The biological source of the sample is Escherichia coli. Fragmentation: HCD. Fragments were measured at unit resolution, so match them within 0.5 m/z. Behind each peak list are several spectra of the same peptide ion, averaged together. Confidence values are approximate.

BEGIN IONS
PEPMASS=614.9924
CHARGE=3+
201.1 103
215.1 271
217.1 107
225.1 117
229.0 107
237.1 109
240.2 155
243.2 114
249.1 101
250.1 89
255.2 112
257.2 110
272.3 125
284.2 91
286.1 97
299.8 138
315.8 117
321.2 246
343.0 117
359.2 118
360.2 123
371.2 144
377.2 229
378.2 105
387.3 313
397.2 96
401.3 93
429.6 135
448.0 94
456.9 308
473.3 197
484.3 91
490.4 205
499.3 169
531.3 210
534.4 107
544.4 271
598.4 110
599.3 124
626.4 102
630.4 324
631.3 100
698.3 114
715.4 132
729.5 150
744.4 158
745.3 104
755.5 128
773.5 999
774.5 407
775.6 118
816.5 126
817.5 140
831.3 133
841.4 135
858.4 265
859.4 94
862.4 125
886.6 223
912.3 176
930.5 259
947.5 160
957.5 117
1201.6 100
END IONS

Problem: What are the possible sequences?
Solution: LEQQMNNVLPWL[+6.0201]HSK
ID confidence: very high
Close rivals: -

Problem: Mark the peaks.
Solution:
m/z 215.1: a2
m/z 225.1: b2-H2O
m/z 243.2: b2
m/z 371.2: y3 or b3
m/z 387.3: y6++
m/z 429.6: b7++
m/z 473.3: y4-NH3
m/z 490.4: y4
m/z 499.3: b4
m/z 630.4: b5
m/z 631.3: b5 isotope
m/z 744.4: b6
m/z 755.5: y6-H2O
m/z 773.5: y6
m/z 774.5: y6 isotope
m/z 858.4: b7
m/z 859.4: b7 isotope
m/z 886.6: y7
m/z 957.5: b8

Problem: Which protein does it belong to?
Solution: Ribosomal RNA large subunit methyltransferase J (rlmJ, P37634), residues 249 to 263.

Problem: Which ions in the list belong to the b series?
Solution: b2, b4, b5, b6, b7 and b8.

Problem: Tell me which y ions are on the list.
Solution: y4, y6 and y7.

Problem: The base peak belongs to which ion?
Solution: mz=773.5; ion=y6; description=the last 6 residues (PWLHSK), charge 1+